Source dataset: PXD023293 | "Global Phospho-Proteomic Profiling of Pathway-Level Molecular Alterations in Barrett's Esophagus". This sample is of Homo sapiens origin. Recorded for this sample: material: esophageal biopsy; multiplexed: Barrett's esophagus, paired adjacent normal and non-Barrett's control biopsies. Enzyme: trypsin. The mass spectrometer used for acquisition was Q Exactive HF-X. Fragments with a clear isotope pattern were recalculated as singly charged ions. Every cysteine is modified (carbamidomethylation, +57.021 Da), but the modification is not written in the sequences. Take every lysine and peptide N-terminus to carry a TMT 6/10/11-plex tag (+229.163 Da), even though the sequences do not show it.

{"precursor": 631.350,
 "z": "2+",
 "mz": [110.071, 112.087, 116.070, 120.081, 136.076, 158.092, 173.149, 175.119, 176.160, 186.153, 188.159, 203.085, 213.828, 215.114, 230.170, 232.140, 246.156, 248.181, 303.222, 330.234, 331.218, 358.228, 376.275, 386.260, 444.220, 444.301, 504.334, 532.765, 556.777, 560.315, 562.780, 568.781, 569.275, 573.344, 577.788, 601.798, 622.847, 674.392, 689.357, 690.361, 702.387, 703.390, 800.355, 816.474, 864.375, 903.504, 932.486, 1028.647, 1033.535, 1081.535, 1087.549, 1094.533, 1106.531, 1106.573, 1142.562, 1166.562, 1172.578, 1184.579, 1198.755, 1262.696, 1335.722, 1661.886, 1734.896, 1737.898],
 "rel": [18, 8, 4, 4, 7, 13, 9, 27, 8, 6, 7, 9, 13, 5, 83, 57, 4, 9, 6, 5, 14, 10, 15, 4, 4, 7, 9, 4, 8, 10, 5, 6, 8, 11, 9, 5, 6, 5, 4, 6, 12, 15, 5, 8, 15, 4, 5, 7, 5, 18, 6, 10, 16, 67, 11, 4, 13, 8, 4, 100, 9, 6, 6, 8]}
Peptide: TIEELSNAR (probable)
PTMs: only the fixed ones | Chemical formula: C50[13C]4H93N14[15N]O19 | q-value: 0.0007 | Organism: Homo sapiens
Peak assignments: 112.087 is Imm-R-NH3 | 158.092 is y1-NH3+ | 175.119 is y1+ | 215.114 is y4-H2O++ | 230.170 is whole tag | 246.156 is y2+ | 303.222 is a1+ | 331.218 is b1+ | 444.301 is b2+ | 560.315 is y5+ | 573.344 is b3+ | 674.392 is a4+ | 689.357 is y6+ | 702.387 is b4+